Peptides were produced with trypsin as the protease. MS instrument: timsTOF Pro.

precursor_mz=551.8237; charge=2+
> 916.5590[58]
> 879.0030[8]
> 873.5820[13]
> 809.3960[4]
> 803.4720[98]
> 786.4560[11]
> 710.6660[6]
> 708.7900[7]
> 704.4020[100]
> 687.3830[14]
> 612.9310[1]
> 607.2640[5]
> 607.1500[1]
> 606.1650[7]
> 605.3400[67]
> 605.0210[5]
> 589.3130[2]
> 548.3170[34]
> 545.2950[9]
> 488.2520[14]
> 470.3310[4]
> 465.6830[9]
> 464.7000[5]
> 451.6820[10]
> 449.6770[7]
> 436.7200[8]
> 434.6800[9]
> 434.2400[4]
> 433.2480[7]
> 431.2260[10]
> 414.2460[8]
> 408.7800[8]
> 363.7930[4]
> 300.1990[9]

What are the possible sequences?
SVIVVGPYLR
How sure: very likely, 90%

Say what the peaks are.
431.2260	int(GPYL)
434.2400	y(3)-17
548.3170	y(4)
605.3400	y(5)
687.3830	y(6)-17
704.4020	y(6)
786.4560	y(7)-17
803.4720	y(7)
916.5590	y(8)

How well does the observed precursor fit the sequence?
Theoretical m/z = 551.8346, thus error = -19.7 ppm.

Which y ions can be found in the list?
y4, y5, y6, y7 and y8.

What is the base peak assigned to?
At m/z 704.4020 the ion is y(6), which denotes the last 6 residues (VGPYLR), charge 1+.